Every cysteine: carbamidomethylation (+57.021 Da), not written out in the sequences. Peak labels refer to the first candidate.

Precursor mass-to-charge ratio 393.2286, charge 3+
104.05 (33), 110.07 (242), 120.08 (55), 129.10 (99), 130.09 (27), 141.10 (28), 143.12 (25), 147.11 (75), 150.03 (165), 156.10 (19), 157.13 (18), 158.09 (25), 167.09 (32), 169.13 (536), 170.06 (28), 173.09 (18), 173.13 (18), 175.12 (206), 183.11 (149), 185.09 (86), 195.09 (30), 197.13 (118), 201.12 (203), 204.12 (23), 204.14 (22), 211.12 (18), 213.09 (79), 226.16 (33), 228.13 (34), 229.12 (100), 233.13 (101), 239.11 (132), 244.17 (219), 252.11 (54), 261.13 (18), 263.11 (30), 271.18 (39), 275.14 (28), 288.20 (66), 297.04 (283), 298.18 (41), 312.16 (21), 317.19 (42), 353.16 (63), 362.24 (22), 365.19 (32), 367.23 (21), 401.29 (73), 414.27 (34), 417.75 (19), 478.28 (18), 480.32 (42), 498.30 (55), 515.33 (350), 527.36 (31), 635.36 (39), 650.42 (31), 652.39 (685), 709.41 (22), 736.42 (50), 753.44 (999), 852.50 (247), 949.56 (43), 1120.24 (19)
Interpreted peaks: 175.12 -> y(1); 288.20 -> y(2); 401.29 -> y(3); 515.33 -> y(4); 652.39 -> y(5); 753.44 -> y(6); 852.50 -> y(7); 949.56 -> y(8); 317.19 -> y(8)^3; 229.12 -> b(2); 158.09 -> y(1)-NH3; 271.18 -> y(2)-NH3; 498.30 -> y(4)-NH3; 635.36 -> y(5)-NH3; 736.42 -> y(6)-NH3; 417.75 -> y(7)-H2O^2; 201.12 -> a(2); 298.18 -> a(3); 169.13 -> internal PV-CO; 185.09 -> internal DP-CO; 197.13 -> internal PV; 211.12 -> internal TH-CO; 213.09 -> internal DP; 228.13 -> internal NL; 239.11 -> internal TH; 252.11 -> internal HN; 312.16 -> internal DPV; 353.16 -> internal THN; 365.19 -> internal HNL; 478.28 -> internal HNLI; 110.07 -> imm H
Interpretation: IDPVTHNLIR (firm, 99%)
Mods: none
Formula: C52H88N16O15
Intensity explained: 72%
Protein match: Electron transfer flavoproteinalpha/beta-subunit (TPE_1252, S5ZMC3)
Position in protein: 18-27
Neutral mass: 1176.664 Da

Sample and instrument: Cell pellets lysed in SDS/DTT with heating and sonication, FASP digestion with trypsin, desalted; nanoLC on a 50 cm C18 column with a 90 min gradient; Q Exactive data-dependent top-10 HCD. Recorded for this sample: organism: Treponema pedis; material: cell pellet. The digestion used trypsin. Mass spectrometer used: Q Exactive.